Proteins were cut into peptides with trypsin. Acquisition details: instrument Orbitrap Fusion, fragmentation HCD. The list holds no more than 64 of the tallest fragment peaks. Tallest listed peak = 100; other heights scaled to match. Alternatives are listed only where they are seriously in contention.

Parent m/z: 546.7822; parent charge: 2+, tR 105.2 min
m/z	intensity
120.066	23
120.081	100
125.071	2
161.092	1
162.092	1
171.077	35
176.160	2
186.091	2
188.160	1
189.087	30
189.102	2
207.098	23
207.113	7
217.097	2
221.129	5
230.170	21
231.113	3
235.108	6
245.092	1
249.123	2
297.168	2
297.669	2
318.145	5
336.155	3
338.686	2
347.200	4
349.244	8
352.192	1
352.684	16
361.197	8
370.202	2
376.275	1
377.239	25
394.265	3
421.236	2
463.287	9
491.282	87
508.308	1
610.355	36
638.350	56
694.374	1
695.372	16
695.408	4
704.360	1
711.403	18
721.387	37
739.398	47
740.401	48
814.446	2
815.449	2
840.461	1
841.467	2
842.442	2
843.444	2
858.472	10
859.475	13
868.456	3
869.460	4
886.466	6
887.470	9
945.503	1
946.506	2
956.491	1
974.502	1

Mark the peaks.
y1 +T at 120.066, y2 +S at 207.098, b1 +(tmt)-F at 377.239, b2 +N at 491.282, b3 +F at 638.350, b4 +T at 739.398, b5 +F at 886.466, y2-H2O at 189.087, y3-H2O at 336.155, b4-H2O at 721.387, b5-H2O at 868.456, a1 at 349.244, a2 at 463.287, a3 at 610.355, a4 at 711.403, a5 at 858.472, int FS-CO at 207.113, int FS-H2O at 217.097, int FT-CO at 221.129, int FT-H2O at 231.113, int FS at 235.108, int FT at 249.123, imm. F at 120.081, cleaved tag at 230.170

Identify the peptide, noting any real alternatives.
(tmt)-FNFTFST
Certainty: 0.99

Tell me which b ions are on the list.
b1, b2, b3, b4 and b5.